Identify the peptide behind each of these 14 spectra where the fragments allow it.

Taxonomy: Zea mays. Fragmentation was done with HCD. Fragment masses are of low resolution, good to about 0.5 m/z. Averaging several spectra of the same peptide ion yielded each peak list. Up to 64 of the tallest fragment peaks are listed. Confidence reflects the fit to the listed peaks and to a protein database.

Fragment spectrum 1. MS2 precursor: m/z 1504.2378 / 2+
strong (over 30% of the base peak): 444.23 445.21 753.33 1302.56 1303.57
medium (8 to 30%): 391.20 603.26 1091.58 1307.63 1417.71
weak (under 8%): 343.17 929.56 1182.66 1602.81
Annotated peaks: 391.20 = b3; 444.23 = y4; 603.26 = b5; 753.33 = y7; 1091.58 = b9; 1302.56 = y12; 1303.57 = y12 iso1; 1307.63 = b11; 1417.71 = y13
Peptide: DKFPDIVIYTDVALDPYSSDGHDGIVR
Probability: 90%

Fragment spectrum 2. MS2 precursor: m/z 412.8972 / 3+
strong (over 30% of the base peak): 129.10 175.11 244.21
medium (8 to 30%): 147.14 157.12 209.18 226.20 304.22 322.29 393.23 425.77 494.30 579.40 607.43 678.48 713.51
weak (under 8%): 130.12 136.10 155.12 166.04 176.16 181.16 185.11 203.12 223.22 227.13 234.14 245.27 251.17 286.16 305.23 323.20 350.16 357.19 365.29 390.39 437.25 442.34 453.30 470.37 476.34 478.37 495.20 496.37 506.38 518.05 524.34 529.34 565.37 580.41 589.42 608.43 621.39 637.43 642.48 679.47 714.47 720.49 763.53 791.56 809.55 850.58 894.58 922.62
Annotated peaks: 129.10 = y1-18; 147.14 = y1; 175.11 = a2; 185.11 = b2-18; 203.12 = b2; 226.20 = y2-18; 244.21 = y2; 425.77 = y8^2+; 506.38 = b5-18; 518.05 = y10^2+; 524.34 = b5; 529.34 = y5; 642.48 = y6; 713.51 = y7; 714.47 = y7 iso1; 850.58 = y8
Peptide: AMALHAIDGIPK
Probability: 99%

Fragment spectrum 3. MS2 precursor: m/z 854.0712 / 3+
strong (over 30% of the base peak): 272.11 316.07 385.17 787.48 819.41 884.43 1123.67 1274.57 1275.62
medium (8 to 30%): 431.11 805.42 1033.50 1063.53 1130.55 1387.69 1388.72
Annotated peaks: 272.11 = y2; 385.17 = y3; 787.48 = y12^2+; 805.42 = y20-17^3+ or y20-18^3+; 884.43 = y7; 1123.67 = y18^2+; 1274.57 = y10; 1275.62 = y10 iso1; 1387.69 = y11; 1388.72 = y11 iso1
Peptide: EGQEEVAEDWLDKFSPWEIPR
Probability: 90%

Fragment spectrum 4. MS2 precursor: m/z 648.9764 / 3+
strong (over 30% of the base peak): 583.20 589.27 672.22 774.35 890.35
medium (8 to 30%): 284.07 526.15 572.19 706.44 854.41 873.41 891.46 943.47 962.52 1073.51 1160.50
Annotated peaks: 583.20 = b5-18; 589.27 = y5; 672.22 = b6; 774.35 = y7; 854.41 = b8-18; 943.47 = b9; 1073.51 = y10; 1160.50 = y11
Peptide: EELNDAISALDGQELDGR
Probability: 90%

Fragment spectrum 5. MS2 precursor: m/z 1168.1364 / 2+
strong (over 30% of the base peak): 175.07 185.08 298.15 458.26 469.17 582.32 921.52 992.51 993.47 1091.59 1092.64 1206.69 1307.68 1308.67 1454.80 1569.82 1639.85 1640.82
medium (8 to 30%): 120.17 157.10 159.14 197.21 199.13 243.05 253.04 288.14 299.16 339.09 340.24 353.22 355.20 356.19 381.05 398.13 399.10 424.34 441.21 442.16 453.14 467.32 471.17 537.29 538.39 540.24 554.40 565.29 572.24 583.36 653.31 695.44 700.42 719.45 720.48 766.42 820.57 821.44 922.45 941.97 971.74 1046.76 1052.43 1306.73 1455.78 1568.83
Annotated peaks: 120.17 = imm(F); 157.10 = a2 or y1-18; 175.07 = y1; 185.08 = b2; 288.14 = y2; 298.15 = b3; 458.26 = y4; 554.40 = a7; 572.24 = y5; 582.32 = b7; 695.44 = b8; 719.45 = y6; 766.42 = b9; 820.57 = y7; 921.52 = y8; 922.45 = y8 iso1; 992.51 = y9; 993.47 = y9 iso1; 1091.59 = y10; 1092.64 = y10 iso1; 1206.69 = y11; 1307.68 = y12; 1308.67 = y12 iso1; 1454.80 = y13; 1455.78 = y13 iso1; 1569.82 = y14; 1640.82 = y15
Peptide: ALLIGGGIAN[Deamidated]FTDVATTFNGIIR
Probability: 99%

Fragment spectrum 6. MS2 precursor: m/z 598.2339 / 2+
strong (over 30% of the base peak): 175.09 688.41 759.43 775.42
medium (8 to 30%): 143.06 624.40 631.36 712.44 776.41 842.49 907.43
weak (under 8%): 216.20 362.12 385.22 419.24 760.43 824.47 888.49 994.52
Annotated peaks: 175.09 = a2; 216.20 = y2-18; 631.36 = y5; 688.41 = y6; 775.42 = y7; 776.41 = y7 iso1; 888.49 = y8-18
Peptide: DSSMSGYM[Oxidation]SSK
Probability: 85%
Close rivals: DSSM[Oxidation]SGYMSSK 5%

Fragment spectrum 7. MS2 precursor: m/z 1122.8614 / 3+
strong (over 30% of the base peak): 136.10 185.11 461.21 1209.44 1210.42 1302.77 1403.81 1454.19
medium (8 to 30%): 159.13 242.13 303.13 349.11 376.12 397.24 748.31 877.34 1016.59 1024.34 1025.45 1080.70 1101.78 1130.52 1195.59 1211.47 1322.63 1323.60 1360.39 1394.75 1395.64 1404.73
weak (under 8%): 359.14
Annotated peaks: 136.10 = imm(Y); 159.13 = imm(W); 185.11 = b2; 461.21 = b4; 748.31 = y6; 877.34 = y7; 1016.59 = y18^2+; 1024.34 = y8; 1025.45 = y8 iso1; 1195.59 = y21^2+; 1209.44 = y10; 1210.42 = y10 iso1; 1302.77 = y24^2+; 1322.63 = y11; 1323.60 = y11 iso1; 1360.39 = y25^2+; 1403.81 = y26^2+
Peptide: AIYIVSDGTGWTAEHSVN[Deamidated]AALGQFENC[Carbamidomethyl]LADR
Probability: 50%
Close rivals: AIYIVSDGTGWTAEHSVNAALGQ[Deamidated]FENC[Carbamidomethyl]LADR 35%

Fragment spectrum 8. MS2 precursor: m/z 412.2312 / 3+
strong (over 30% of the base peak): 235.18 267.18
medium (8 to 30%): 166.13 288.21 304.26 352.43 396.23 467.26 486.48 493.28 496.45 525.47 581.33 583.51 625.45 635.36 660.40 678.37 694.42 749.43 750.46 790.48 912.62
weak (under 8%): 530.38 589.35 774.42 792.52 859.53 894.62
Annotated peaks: 288.21 = b3-18; 486.48 = y4; 583.51 = y5-17; 635.36 = b6; 749.43 = b7; 750.46 = b7 iso1; 912.62 = y8-17
Peptide: APHEEANLIIK
Probability: 60%

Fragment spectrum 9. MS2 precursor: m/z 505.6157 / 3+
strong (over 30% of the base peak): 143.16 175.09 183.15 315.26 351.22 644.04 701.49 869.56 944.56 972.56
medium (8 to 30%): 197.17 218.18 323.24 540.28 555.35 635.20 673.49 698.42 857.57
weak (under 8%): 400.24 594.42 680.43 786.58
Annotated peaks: 218.18 = y2; 315.26 = y3; 635.20 = y13-18^2+ or y13-17^2+; 644.04 = y13^2+; 857.57 = y8; 944.56 = y9
Peptide: EVTGIASFRPAAPAK
Probability: 90%

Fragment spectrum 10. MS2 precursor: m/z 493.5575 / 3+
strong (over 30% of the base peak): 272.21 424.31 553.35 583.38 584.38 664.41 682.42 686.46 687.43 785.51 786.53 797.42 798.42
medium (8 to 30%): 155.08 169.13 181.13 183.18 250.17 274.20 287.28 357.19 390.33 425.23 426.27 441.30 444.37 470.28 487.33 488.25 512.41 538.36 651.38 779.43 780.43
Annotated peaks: 181.13 = a2; 390.33 = b7-18^2+ or y6-18^2+; 424.31 = y3; 441.30 = a4; 470.28 = y11^3+; 553.35 = y4; 583.38 = b5; 584.38 = b5 iso1; 664.41 = b6-18 or y5-18; 682.42 = y5 or b6; 779.43 = b7-18 or y6-18; 780.43 = b7-17 or y6-17; 797.42 = y6 or b7
Peptide: AHM[Oxidation]LNVDEENYK
Probability: 90%

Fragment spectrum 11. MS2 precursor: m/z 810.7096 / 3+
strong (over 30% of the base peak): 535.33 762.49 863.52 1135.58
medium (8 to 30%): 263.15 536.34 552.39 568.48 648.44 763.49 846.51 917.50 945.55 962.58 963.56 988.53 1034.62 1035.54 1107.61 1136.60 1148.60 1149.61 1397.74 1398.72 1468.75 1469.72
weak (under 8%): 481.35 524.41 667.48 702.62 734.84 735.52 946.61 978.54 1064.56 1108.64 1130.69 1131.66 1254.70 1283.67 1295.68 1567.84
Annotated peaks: 535.33 = y4; 536.34 = y4 iso1; 568.48 = b11^2+; 648.44 = y5; 734.84 = b14^2+; 762.49 = y6; 763.49 = y6 iso1; 846.51 = y7-17; 863.52 = y7; 917.50 = b9; 945.55 = y8-17; 946.61 = y8-17 iso1; 962.58 = y8; 963.56 = y8 iso1; 988.53 = b10; 1034.62 = y18^2+; 1107.61 = a11 or y19^2+; 1130.69 = y10-18; 1131.66 = y10-17; 1135.58 = b11; 1136.60 = b11 iso1; 1148.60 = y10; 1149.61 = y10 iso1; 1254.70 = a12; 1295.68 = y11; 1397.74 = b13; 1398.72 = b13 iso1; 1468.75 = b14; 1469.72 = b14 iso1; 1567.84 = b15
Peptide: AGSFGPREDAFFDAVTNLAC[Carbamidomethyl]ER
Probability: 99%

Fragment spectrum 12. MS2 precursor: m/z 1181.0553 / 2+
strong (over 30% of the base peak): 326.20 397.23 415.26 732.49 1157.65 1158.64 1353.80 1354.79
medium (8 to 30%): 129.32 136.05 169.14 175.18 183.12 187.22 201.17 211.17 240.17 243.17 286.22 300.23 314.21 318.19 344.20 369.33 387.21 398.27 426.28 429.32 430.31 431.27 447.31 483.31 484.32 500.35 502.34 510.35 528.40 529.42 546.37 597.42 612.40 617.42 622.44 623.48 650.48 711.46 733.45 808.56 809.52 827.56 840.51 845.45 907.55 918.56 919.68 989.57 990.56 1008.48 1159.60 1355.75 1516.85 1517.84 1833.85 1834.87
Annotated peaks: 136.05 = imm(Y); 201.17 = a2; 211.17 = b2-18; 243.17 = y2-18; 300.23 = y3-18; 318.19 = y3; 326.20 = b3-18; 344.20 = b3; 387.21 = a4; 397.23 = b4-18; 398.27 = b4-18 iso1; 415.26 = b4; 429.32 = y4-18; 447.31 = y4; 500.35 = a5; 510.35 = b5-18; 528.40 = b5; 546.37 = y5; 597.42 = b6-18; 732.49 = y6; 733.45 = y6 iso1; 827.56 = b8-18; 845.45 = b8; 918.56 = y7; 919.68 = y7 iso1; 989.57 = y8; 1008.48 = b9; 1157.65 = y10; 1158.64 = y10 iso1; 1353.80 = y12; 1354.79 = y12 iso1; 1516.85 = y13; 1517.84 = y13 iso1; 1833.85 = y16; 1834.87 = y16 iso1
Peptide: EVDALSDDYPVPAAWWVEGNK
Probability: 99%

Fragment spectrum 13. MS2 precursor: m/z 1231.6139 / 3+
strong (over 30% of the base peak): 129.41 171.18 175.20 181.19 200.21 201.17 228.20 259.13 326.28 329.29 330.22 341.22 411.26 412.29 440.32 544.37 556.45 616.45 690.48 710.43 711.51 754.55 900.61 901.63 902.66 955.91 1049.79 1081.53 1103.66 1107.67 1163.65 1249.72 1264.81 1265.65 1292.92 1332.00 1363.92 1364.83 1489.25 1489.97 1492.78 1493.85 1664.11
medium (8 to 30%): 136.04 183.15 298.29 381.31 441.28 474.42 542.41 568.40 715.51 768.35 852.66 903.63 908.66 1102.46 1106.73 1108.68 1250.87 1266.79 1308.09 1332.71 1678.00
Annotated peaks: 136.04 = imm(Y); 175.20 = y1; 259.13 = b2; 329.29 = y3; 412.29 = y7^2+; 710.43 = y6; 1049.79 = y9; 1106.73 = y10; 1163.65 = y11; 1264.81 = y12; 1363.92 = y26^2+ or y13; 1489.25 = y28^2+; 1492.78 = y14; 1493.85 = y14 iso1
Peptide: EEFPTLSYADFYQLAGVVAVEVTGGPEIPFHPGR
Probability: 90%

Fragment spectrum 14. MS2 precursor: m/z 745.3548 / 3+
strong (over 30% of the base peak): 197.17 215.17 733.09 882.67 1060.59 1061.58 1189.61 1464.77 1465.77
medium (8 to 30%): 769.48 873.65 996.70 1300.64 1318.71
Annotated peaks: 215.17 = a2; 733.09 = y11^2+; 873.65 = y14-18^2+; 882.67 = y14^2+; 996.70 = y16^2+; 1060.59 = y8; 1061.58 = y8 iso1; 1189.61 = y9; 1300.64 = y10-17; 1464.77 = y11; 1465.77 = y11 iso1
Peptide: ELDLEAVFQEYENESYKK
Probability: 90%